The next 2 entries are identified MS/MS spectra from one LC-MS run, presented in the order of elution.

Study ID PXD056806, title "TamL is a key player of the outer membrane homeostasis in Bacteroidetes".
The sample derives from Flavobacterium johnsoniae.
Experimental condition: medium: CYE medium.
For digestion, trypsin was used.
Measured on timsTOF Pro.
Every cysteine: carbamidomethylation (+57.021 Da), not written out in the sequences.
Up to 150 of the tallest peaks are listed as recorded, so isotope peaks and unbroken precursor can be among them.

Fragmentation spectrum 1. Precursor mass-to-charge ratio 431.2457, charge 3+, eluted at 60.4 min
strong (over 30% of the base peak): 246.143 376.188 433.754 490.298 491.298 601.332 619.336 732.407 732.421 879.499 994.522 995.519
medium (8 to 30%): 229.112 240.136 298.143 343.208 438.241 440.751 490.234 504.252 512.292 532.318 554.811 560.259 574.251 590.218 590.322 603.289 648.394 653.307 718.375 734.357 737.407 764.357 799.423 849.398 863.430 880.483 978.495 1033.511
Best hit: IALDFLESQKK
Estimated probability: 99%
Other contenders: -
Elemental formula: C59H98N14O18 | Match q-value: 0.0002 | Observed mass: 1290.715 Da
Interpreted peaks: 490.30: y4, 619.34: y5, 732.42: y6, 879.50: y7, 994.52: y8, 601.33: y5-H2O, 376.19: int LDF, 491.30: y4 iso1, 995.52: y8 iso1

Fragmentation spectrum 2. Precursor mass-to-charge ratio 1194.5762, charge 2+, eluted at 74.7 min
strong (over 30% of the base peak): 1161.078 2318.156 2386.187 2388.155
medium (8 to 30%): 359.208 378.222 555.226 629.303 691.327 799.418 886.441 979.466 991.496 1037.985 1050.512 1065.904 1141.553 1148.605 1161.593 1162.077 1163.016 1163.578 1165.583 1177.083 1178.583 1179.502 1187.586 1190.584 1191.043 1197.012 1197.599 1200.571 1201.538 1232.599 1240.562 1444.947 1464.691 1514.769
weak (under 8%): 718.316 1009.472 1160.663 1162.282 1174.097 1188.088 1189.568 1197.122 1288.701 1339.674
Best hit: TLVIADEGSYVSYLEGCTAPSR
Estimated probability: 90%
Other contenders: -
Elemental formula: C103H162N26O37S | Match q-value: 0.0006 | Observed mass: 2387.138 Da
Interpreted peaks: 359.21: y3, 691.33: y6, 1240.56: y11, 1037.99: y19^2+, 799.42: b8, 886.44: b9, 1148.61: b11, 2388.16: p